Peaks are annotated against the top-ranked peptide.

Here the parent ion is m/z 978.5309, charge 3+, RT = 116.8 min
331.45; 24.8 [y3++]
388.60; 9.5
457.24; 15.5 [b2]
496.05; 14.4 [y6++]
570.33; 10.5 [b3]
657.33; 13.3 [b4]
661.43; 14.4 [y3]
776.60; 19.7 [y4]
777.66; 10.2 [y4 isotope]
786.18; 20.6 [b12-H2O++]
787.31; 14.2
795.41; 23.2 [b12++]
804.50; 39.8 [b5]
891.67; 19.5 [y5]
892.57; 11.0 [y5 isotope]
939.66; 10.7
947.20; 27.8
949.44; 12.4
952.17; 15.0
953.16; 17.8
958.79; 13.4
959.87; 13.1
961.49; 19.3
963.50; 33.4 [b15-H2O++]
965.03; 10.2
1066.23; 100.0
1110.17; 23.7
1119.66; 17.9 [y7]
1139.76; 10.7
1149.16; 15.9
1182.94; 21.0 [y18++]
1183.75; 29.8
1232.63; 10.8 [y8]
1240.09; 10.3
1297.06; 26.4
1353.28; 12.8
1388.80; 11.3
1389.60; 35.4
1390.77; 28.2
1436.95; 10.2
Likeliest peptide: (tmt)-LNISFPATGC(cam)QK(ac)LIEVDDERK(tmt) (secure)
PTMs: a TMT 6/10/11-plex tag on the N-terminus, carbamidomethylation on C10, acetylation on K12 and a TMT 6/10/11-plex tag on K21
Formula: C123[13C]8H215N31[15N]2O40S
Calculated mass: 2932.5734 Da
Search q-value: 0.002
Neutral mass: 2932.571 Da
Residues the ladder does not order: L1-N2, P6-K12, E19-K21

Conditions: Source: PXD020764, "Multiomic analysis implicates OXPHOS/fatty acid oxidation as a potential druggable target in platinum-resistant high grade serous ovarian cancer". The sample was sourced from Homo sapiens. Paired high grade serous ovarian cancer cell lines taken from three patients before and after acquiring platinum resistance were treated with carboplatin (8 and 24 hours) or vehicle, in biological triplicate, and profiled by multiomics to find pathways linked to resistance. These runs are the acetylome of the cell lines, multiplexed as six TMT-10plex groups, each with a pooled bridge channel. Cell lysates digested, acetyl-lysine peptides enriched with an antibody, TMT-10plex labelled with a pooled bridge channel, analysed by LC-MS/MS on an Orbitrap Fusion. Sample conditions: material: cells; health: high grade serous ovarian cancer; extract: acetyl-lysine peptide enrichment (acetylome); multiplexed conditions: cell line pairs (platinum-sensitive and resistant), carboplatin 8 h, 24 h or vehicle, plus bridge channel. The proteins had been digested by trypsin. MS instrument: Orbitrap Fusion | fragmentation: CID. The fragment scans are low resolution (about ±0.5 m/z).